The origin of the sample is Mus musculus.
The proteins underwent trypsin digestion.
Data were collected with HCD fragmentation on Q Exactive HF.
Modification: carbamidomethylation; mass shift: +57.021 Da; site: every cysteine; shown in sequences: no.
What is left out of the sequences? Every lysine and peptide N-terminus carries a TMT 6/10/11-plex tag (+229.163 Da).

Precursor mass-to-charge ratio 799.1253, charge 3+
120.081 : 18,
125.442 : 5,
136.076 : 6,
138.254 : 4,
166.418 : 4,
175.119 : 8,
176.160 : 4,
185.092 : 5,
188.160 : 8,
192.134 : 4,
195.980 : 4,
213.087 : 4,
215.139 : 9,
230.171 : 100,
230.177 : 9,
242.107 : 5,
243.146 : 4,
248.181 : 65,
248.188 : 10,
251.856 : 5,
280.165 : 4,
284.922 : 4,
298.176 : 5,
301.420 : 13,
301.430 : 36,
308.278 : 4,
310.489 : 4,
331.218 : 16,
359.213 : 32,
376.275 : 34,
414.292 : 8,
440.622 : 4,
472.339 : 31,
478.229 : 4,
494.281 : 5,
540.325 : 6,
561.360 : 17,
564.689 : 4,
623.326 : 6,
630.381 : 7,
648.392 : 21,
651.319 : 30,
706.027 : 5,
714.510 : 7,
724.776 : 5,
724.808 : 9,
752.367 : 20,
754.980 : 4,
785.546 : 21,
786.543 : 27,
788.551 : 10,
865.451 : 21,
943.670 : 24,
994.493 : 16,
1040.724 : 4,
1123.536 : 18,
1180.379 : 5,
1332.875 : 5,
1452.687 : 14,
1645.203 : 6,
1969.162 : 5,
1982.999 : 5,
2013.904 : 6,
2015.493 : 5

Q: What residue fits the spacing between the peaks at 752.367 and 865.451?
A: The separation is 113.084, consistent with leucine or isoleucine (L/I) at residue mass 113.084.

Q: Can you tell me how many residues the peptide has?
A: It contains 14 residues.

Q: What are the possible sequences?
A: EYETLEEITDPLKK (prob. 99%)

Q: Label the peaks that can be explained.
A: imm Y = 136.076, intact tag = 230.171, a1 = 331.218, b1 = 359.213, y1 = 376.275, y4++ = 472.339, a2 = 494.281, a3 = 623.326, b3 = 651.319, b4 = 752.367, b5 = 865.451, y4 = 943.670, b6 = 994.493, b7 = 1123.536, b10 = 1452.687

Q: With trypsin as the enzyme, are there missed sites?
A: The sequence shows 1: after K13.